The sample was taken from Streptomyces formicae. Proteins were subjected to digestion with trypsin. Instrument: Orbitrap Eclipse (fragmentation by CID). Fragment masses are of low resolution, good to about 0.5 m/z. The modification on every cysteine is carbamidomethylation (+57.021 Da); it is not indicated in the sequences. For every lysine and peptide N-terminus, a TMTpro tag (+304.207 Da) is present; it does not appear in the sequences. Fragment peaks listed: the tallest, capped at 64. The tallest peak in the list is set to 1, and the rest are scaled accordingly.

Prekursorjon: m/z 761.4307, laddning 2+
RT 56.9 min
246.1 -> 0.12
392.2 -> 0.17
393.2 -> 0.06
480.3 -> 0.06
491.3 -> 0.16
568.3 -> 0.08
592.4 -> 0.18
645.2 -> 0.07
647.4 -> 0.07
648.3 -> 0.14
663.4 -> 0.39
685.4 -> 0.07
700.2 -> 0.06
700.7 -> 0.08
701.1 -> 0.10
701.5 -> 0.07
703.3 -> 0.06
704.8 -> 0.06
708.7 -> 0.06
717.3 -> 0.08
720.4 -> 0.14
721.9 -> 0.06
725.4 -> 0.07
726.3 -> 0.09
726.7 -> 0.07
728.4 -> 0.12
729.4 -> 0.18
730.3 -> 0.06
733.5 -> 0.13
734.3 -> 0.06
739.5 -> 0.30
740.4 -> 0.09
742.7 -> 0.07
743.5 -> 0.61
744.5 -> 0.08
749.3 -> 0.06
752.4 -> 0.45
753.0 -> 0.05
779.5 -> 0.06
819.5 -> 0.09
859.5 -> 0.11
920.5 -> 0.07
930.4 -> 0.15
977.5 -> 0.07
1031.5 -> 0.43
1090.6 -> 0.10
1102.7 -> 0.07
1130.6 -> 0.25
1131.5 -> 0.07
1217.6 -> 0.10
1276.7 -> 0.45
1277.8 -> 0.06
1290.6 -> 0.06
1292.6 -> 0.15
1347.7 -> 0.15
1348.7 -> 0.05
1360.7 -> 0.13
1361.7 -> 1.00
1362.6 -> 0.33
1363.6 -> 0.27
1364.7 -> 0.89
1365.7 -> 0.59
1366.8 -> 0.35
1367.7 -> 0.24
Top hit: SVTAVGTGLGEAR (confident)
Modified residues: only the fixed ones; Chemical formula: C58[13C]7H113N17[15N]2O22; Calculated mass: 1520.8483 Da; Precursor error: -1.0 ppm; Backbone bonds with an ion: 10 of 12; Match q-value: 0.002; Protein: Phosphoribosylamine--glycine ligase (purD, A0A291QBS9); Residues the ladder does not order: V5-G6, G10-E11
Peak assignments:
| m/z | ion |
|---|---|
| 1276.7 | b11 |
| 752.4 | p-H2O^2 |
| 1031.5 | y11 |
| 663.4 | b4 |
| 1130.6 | y12 |
| 592.4 | b3 |
| 392.2 | b1 |
| 491.3 | b2 |
| 1347.7 | b12 |
| 930.4 | y10 |
| 246.1 | y2 |
| 859.5 | y9 |
| 1090.6 | b9 |
| 819.5 | b6 |
| 920.5 | b7 |
| 977.5 | b8 |
| 685.4 | y7-H2O |
| 1131.5 | y12 isotope |
| 645.2 | b4-H2O |
| 703.3 | y7 |
| 1277.8 | b11 isotope |
| 393.2 | b1 isotope |
| 1348.7 | b12 isotope |